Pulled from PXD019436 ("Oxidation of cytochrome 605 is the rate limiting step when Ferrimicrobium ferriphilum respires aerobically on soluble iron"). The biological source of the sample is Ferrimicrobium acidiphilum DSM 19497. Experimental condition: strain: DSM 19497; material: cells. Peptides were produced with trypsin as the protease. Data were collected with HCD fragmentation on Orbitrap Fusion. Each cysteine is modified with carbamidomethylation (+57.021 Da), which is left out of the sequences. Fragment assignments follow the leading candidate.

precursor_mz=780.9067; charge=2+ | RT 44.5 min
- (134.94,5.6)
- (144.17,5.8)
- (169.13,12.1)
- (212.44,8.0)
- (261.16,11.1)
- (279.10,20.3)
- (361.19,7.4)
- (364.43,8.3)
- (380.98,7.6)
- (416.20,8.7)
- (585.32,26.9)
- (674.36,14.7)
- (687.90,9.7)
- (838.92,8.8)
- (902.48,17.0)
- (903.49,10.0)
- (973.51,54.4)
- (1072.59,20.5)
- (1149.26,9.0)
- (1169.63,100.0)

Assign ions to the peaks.
y10+ 1169.63, y8+ 973.51, y10++ 585.32, y9+ 1072.59, b2+ 279.10, y7+ 902.48, y5+ 674.36, y2+ 361.19

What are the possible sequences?
YDIPVAEVAELWR (very strong, 99%)

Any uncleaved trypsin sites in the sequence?
None were missed.

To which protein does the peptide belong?
6-phosphogluconate dehydrogenase, NADP(+)-dependent, decarboxylating (gndA, A0A0D8FRN7), residues 235 to 247.

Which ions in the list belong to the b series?
b2.

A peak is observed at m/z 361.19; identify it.
That peak, m/z 361.19, is y2+: the last 2 residues (WR), charge 1+.